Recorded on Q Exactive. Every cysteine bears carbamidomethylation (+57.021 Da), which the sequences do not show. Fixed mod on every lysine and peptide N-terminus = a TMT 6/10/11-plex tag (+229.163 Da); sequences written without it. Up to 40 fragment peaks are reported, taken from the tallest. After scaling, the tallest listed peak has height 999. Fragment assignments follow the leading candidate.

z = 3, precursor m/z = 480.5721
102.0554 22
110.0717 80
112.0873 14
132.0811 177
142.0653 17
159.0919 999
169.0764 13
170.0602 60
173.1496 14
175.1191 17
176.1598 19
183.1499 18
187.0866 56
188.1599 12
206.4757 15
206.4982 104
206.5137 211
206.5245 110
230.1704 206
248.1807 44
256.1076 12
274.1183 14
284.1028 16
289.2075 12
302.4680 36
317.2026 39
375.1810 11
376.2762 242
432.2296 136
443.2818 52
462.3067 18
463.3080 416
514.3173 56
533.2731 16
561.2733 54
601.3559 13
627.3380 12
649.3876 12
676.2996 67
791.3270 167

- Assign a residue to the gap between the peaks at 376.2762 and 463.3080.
  They sit 87.0318 apart, and that matches serine (S) (residue mass 87.0320).

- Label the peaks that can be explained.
  376.2762 = y1; 463.3080 = y2; 649.3876 = y3; 375.1810 = y7+++; 317.2026 = b1; 432.2296 = b2; 561.2733 = b3; 676.2996 = b4; 791.3270 = b5; 289.2075 = a1; 533.2731 = a3; 256.1076 = int WS-H2O; 274.1183 = int WS; 102.0554 = Imm-E; 159.0919 = Imm-W; 230.1704 = intact tag

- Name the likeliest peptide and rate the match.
  SDEDDWSK
Assignment confidence: confident